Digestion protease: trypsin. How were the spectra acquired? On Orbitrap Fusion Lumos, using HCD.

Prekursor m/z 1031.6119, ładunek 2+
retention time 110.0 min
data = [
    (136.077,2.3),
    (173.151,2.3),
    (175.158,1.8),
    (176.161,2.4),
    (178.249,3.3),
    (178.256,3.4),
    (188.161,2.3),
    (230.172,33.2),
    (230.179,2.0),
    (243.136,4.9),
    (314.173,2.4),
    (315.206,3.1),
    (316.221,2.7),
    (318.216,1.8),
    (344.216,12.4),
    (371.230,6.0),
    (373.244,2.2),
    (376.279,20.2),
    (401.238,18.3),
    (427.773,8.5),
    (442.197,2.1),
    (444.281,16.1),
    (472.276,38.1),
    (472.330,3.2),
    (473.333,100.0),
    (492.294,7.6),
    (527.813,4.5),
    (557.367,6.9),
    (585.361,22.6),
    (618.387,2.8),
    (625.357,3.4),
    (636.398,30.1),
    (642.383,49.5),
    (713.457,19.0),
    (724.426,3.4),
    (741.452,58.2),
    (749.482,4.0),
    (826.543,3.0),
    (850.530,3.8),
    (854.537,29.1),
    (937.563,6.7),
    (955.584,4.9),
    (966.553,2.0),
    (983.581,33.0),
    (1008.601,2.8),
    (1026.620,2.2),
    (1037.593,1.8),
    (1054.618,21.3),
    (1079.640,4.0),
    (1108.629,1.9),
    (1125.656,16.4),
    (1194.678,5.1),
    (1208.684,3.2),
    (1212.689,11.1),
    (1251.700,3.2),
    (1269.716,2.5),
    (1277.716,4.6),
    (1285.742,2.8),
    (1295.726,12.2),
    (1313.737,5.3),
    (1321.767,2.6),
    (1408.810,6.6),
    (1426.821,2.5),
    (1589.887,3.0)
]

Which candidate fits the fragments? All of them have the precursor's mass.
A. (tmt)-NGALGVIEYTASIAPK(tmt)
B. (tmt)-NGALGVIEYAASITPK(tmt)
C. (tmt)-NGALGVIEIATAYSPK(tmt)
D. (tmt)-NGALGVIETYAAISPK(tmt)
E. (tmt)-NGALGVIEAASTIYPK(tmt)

E; (tmt)-NGALGVIEAASTIYPK(tmt).

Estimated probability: 99%
Assigned peaks: 376.279 y1, 473.333 y2, 636.398 y3, 749.482 y4, 850.530 y5, 937.563 y6, 1008.601 y7, 1079.640 y8, 1208.684 y9, 1321.767 y10, 344.216 b1, 401.238 b2, 472.276 b3, 585.361 b4, 642.383 b5, 741.452 b6, 854.537 b7, 983.581 b8, 1054.618 b9, 1125.656 b10, 1212.689 b11, 1313.737 b12, 1426.821 b13, 1589.887 b14, 618.387 y3-H2O, 625.357 b5-NH3, 724.426 b6-NH3, 966.553 b8-NH3, 1037.593 b9-NH3, 1108.629 b10-NH3, 1194.678 b11-H2O, 1295.726 b12-H2O, 1408.810 b13-H2O, 316.221 a1, 373.244 a2, 444.281 a3, 557.367 a4, 713.457 a6, 826.543 a7, 955.584 a8, 1026.620 a9, 1285.742 a12, 243.136 internal IE, 314.173 internal IEA, 136.077 immonium Y, 230.172 cleaved tag